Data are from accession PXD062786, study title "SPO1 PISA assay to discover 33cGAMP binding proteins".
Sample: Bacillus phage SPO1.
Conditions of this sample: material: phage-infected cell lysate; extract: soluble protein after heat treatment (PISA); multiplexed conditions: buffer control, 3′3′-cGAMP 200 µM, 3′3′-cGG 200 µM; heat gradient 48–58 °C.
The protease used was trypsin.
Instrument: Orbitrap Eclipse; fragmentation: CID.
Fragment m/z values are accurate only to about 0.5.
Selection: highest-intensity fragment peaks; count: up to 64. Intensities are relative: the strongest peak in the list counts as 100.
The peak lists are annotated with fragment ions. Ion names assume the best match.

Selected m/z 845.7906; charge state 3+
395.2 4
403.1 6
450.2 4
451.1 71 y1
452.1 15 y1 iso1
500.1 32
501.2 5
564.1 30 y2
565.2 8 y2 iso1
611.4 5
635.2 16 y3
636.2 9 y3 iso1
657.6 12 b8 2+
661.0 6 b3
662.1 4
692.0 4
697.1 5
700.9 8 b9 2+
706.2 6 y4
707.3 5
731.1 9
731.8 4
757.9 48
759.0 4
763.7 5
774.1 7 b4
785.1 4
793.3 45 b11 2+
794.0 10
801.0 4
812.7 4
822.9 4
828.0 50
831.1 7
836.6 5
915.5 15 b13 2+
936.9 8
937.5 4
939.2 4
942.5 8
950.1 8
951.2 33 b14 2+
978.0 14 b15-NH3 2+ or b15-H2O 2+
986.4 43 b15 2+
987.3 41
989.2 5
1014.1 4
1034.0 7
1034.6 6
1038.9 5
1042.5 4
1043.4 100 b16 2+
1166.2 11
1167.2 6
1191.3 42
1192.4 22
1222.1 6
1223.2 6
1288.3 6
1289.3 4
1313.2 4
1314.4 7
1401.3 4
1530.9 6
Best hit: (+304.21)-NLELYTQFSGQDEAALK(+304.21)
Certainty: high, 99%
Elemental formula: C101[13C]14H181N23[15N]4O36
Matched intensity: 49%
Bond coverage: 9 of 16
Measured neutral mass: 2534.350 Da
Peptide ends: one end was not made by the enzyme